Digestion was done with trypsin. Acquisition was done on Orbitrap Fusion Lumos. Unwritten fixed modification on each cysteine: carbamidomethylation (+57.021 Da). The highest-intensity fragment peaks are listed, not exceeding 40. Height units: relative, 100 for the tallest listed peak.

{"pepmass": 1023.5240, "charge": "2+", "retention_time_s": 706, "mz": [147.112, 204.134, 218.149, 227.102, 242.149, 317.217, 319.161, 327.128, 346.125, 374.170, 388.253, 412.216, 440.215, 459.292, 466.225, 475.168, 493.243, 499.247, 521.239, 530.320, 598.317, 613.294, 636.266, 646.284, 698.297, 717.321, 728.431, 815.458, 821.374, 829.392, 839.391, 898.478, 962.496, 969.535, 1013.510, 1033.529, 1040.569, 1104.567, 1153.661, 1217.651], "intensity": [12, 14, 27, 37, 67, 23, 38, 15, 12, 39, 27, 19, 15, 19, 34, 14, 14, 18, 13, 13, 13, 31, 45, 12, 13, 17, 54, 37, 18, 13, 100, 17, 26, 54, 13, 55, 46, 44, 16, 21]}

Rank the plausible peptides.
GAILSEEELAAM[Oxidation]SPTAAAVAK
Confidence: 99%

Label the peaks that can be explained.
147.112: y(1), 218.149: y(2), 317.217: y(3), 388.253: y(4), 459.292: y(5), 728.431: y(8), 815.458: y(9), 962.496: y(10), 1033.529: y(11), 1104.567: y(12), 1217.651: y(13), 242.149: b(3), 829.392: b(8), 1013.510: b(10), 969.535: y(11)-CH4SO, 1040.569: y(12)-CH4SO, 1153.661: y(13)-CH4SO, 346.125: SEE internal, 412.216: PTAAA internal, 475.168: SEEE internal

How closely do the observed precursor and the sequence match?
The theoretical value, m/z 1023.5248, yields a relative error of -0.8 ppm.

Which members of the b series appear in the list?
b3, b8 and b10.

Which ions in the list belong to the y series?
y1, y2, y3, y4, y5, y8, y9, y10, y11, y12 and y13.